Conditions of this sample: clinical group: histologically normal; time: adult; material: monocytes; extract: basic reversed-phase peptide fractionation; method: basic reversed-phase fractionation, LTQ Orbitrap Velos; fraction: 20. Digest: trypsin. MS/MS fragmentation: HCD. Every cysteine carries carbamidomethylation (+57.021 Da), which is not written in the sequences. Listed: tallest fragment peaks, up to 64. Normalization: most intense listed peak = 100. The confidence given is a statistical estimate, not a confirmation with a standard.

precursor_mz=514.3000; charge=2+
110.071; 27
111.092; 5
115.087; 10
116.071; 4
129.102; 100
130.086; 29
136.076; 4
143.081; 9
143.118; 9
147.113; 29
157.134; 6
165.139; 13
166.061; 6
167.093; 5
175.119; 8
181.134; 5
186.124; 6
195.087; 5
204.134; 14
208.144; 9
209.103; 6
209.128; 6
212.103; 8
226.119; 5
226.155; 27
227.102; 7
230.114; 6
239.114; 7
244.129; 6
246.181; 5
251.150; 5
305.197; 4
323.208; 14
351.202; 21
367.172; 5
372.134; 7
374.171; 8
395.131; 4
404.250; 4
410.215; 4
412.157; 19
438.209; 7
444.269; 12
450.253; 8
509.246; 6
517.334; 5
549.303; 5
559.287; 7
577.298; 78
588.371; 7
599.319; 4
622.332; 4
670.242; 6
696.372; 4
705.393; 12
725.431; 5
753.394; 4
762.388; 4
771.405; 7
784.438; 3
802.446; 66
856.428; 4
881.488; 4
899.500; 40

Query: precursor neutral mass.
Subtract 1.00728 from the m/z and multiply the result by 2: 1026.585 Da.

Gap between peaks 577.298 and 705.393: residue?
The gap equals 128.095 and corresponds to lysine (K), which has a residue mass of 128.095.

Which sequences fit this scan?
KPPKPEFGK
P(correct): 0.99

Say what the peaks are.
ion	m/z
y1-H2O	129.102
y5	577.298
y7	802.446
y8	899.500
y1-NH3	130.086
y1	147.113
b2	226.155
y3	351.202
y2	204.134
b3	323.208
y6	705.393
b2-H2O	208.144
y8++	450.253
int. PEF	374.171
int. PE	227.102
y5-H2O	559.287
y2-H2O	186.124
b2-NH3	209.128
int. PPKPE	549.303
b8	881.488
b3-H2O	305.197
int. PPKPEF	696.372
int. PKPEF	599.319
y7-H2O	784.438

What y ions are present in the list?
y1, y2, y3, y5, y6, y7 and y8.

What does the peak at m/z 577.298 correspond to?
The ion y5 gives the peak at m/z 577.298; it corresponds to the last 5 residues (PEFGK), charge 1+.